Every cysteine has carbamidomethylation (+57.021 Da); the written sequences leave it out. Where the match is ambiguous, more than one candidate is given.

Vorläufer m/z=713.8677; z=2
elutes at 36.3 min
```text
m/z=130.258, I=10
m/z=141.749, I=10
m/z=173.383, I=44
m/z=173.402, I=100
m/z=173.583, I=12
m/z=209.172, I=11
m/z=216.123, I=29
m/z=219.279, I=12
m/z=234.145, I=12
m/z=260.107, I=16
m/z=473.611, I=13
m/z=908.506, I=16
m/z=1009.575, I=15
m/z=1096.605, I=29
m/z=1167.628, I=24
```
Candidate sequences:
1. VCASTSLTM(+15.99)LISK	90%
Mods: oxidation on M9 | Chemical formula: C59H107N15O21S2 | Mass error: +0.1 ppm | Explained intensity: 32% | Bond coverage: 5 of 12 | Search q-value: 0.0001
Annotation: {"y2": 234.145, "y8": 908.506, "y9": 1009.575, "y10": 1096.605, "y11": 1167.628, "b2": 260.107}

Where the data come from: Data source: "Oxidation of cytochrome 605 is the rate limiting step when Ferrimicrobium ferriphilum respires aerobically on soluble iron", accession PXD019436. The sample material stems from Ferrimicrobium acidiphilum DSM 19497. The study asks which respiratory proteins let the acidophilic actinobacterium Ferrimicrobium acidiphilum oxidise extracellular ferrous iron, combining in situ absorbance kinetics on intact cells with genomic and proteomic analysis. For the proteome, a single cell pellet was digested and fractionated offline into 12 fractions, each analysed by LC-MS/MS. Recorded for this sample: run type: fraction series; strain: DSM 19497; material: cells; fraction: basic reverse phase fraction 02. The enzyme used for digestion was trypsin. Fragmentation was carried out by HCD, with Orbitrap Fusion as the instrument.